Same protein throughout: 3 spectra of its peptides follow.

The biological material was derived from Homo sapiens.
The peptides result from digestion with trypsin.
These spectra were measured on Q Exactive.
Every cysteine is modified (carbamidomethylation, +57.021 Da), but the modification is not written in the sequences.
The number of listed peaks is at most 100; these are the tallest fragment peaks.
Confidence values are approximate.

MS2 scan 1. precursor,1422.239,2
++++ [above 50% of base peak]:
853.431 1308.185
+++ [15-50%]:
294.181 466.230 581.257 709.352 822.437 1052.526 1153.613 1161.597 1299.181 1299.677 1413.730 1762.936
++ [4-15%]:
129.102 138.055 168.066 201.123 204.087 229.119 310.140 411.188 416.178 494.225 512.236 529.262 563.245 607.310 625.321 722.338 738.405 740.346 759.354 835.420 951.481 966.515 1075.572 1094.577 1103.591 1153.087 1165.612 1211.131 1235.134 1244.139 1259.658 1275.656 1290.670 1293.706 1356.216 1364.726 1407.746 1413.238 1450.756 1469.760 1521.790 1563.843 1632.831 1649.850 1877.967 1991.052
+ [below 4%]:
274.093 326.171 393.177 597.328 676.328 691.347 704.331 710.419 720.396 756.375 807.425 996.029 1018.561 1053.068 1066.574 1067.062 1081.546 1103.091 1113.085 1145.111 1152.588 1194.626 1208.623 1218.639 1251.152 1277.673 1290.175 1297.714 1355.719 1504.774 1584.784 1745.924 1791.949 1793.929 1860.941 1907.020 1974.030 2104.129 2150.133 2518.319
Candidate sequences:
1. DLPPDTTLLDLQNNKITEIKDGDFK | high
Fragment ions: 294.181 y2 | 466.230 y4 | 581.257 y5 | 709.352 y6 | 822.437 y7 | 951.481 y8 | 1052.526 y9 | 1165.612 y10 | 1293.706 y11 | 1407.746 y12 | 1521.790 y13 | 1649.850 y14 | 1762.936 y15 | 1877.967 y16 | 1991.052 y17 | 996.029 y17²⁺ | 2104.129 y18 | 1103.091 y19²⁺ | 1153.613 y20²⁺ | 1211.131 y21²⁺ | 2518.319 y22 | 1259.658 y22²⁺ | 1308.185 y23²⁺ | 1364.726 y24²⁺ | 229.119 b2 | 326.171 b3 | 740.346 b7 | 853.431 b8 | 966.515 b9 | 1081.546 b10 | 1194.626 b11 | 1791.949 b16 | 1275.656 b23²⁺ | 129.102 y1-H2O | 563.245 y5-H2O | 691.347 y6-H2O | 1504.774 y13-NH3 | 1632.831 y14-NH3 | 1745.924 y15-NH3 | 1860.941 y16-NH3 | 1974.030 y17-NH3 | 1094.577 y19-NH3²⁺ | 1145.111 y20-NH3²⁺ | 1251.152 y22-NH3²⁺ | 1299.181 y23-H2O²⁺ | 1299.677 y23-NH3²⁺ | 1355.719 y24-H2O²⁺ | 1356.216 y24-NH3²⁺ | 722.338 b7-H2O | 835.420 b8-H2O | 201.123 a2 | 1413.238 precursor-H2O²⁺ | 1413.730 precursor-NH3²⁺ | 310.140 internal PPD | 411.188 internal PPDT | 416.178 internal KDGD | 512.236 internal PPDTT | 625.321 internal PPDTTL | 1103.591 y19²⁺ isotope

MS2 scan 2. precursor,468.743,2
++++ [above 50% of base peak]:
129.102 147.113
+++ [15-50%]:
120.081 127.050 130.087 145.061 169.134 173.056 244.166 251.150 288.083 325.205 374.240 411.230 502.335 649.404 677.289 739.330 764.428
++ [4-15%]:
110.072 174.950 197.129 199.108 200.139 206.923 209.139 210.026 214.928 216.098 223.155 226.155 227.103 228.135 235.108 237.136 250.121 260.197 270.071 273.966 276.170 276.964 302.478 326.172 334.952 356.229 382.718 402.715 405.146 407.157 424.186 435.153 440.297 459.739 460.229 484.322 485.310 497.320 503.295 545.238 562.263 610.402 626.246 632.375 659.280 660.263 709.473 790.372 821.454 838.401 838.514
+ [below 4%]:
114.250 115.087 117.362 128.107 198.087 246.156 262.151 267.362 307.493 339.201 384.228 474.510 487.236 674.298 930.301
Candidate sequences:
1. DGDFKNLK | high
Fragment ions: 147.113 y1 | 260.197 y2 | 374.240 y3 | 502.335 y4 | 649.404 y5 | 325.205 y5²⁺ | 764.428 y6 | 382.718 y6²⁺ | 821.454 y7 | 411.230 y7²⁺ | 173.056 b2 | 288.083 b3 | 435.153 b4 | 677.289 b6 | 790.372 b7 | 129.102 y1-H2O | 130.087 y1-NH3 | 356.229 y3-H2O | 484.322 y4-H2O | 485.310 y4-NH3 | 632.375 y5-NH3 | 402.715 y7-NH3²⁺ | 270.071 b3-H2O | 545.238 b5-H2O | 659.280 b6-H2O | 660.263 b6-NH3 | 145.061 a2 | 407.157 a4 | 459.739 precursor-H2O²⁺ | 460.229 precursor-NH3²⁺ | 200.139 internal NL-CO | 228.135 internal NL | 276.170 internal FK | 503.295 internal FKNL | 120.081 imm F

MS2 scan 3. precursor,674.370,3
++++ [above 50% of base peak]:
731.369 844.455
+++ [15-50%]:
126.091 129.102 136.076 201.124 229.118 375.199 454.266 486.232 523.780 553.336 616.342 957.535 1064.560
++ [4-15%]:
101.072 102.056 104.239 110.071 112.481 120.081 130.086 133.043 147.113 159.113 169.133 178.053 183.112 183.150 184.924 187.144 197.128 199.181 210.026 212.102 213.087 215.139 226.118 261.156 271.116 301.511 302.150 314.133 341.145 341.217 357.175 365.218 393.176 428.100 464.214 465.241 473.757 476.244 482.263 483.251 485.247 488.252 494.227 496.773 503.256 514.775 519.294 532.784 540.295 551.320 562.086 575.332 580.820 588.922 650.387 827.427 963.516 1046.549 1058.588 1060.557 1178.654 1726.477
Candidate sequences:
1. VPKDLPPDTTLLDLQNNK | high
Fragment ions: 147.113 y1 | 261.156 y2 | 375.199 y3 | 503.256 y4 | 616.342 y5 | 731.369 y6 | 844.455 y7 | 957.535 y8 | 1058.588 y9 | 197.128 b2 | 553.336 b5 | 650.387 b6 | 963.516 b9 | 482.263 b9²⁺ | 1064.560 b10 | 532.784 b10²⁺ | 129.102 y1-H2O | 130.086 y1-NH3 | 485.247 y4-H2O | 486.232 y4-NH3 | 827.427 y7-NH3 | 365.218 b7-H2O²⁺ | 1046.549 b10-H2O | 523.780 b10-H2O²⁺ | 580.820 b11-NH3²⁺ | 169.133 a2 | 187.144 internal TL-CO | 201.124 internal DL-CO | 213.087 internal PD | 215.139 internal TL | 229.118 internal DL | 314.133 internal PDT | 357.175 internal DLQ | 454.266 internal PKDL | 551.320 internal PKDLP | 101.072 imm Q

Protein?
Decorin (DCN, P07585).

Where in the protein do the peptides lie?
VPKDLPPDTTLLDLQNNK (75-92), DLPPDTTLLDLQNNKITEIKDGDFK (78-102), DGDFKNLK (98-105).

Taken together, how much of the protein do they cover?
They account for 31 of the protein's 359 residues (9%).